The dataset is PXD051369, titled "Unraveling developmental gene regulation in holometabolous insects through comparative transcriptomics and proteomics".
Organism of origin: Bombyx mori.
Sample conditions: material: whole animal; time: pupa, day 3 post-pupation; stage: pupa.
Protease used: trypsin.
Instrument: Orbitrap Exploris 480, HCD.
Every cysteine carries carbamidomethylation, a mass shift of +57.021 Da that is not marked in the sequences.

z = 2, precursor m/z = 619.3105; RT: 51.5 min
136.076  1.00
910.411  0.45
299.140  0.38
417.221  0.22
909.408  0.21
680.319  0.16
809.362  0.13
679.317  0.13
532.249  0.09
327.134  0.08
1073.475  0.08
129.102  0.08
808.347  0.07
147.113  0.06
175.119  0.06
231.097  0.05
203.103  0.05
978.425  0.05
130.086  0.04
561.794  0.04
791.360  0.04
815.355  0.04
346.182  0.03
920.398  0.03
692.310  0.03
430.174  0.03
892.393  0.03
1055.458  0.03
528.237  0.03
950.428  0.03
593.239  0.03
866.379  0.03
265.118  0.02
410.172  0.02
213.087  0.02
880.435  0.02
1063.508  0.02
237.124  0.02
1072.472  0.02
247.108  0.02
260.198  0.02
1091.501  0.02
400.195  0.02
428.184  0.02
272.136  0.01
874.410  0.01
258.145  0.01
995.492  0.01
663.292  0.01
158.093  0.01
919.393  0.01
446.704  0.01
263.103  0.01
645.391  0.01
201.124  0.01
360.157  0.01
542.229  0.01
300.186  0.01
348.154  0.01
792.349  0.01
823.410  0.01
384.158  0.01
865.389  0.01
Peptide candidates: {"[Acetyl]-SYHYVVTAQK": "80%"}
Fragment annotation:
* 129.102 = y1-H2O
* 130.086 = y1-NH3
* 136.076 = imm Y
* 147.113 = y1
* 258.145 = y2-NH3
* 265.118 = a2
* 430.174 = b3
* 593.239 = b4
* 645.391 = y6
* 692.310 = b5
* 791.360 = b6
* 874.410 = b7-H2O
* 1091.501 = b9
Likely interfering peptide: YYTEFDAGNR, charge 2, m/z 618.27; its peaks: y1 175.119, b2 327.134, y3 346.182, y4 417.221, b3 428.184, y5 532.249, y6 679.317, y8 909.408, y9 1072.472